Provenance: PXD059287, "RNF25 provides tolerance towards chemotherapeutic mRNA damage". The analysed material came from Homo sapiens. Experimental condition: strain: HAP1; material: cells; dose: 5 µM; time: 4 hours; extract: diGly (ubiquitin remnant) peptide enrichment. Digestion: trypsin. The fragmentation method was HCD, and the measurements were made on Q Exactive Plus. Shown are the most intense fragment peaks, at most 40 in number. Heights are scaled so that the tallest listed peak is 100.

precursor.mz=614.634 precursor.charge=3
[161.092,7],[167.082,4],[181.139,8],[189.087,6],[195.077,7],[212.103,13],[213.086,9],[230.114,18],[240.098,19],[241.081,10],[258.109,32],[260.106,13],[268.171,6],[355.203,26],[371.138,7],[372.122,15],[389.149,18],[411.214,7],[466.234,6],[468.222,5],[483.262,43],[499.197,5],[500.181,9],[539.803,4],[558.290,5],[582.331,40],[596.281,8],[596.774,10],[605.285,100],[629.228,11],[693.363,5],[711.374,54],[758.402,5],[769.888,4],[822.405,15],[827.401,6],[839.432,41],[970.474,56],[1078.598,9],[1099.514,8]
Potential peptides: {"TSDTETEPSK(+8)TVSTANR(+10)": "70%", "other": "30%"}
Neutral mass: 1840.880 Da
Ions assigned: {"558.290": "y5", "758.402": "y7", "1078.598": "y10", "539.803": "y10^2", "769.888": "y14^2", "827.401": "y15^2", "189.087": "b2", "161.092": "a2"}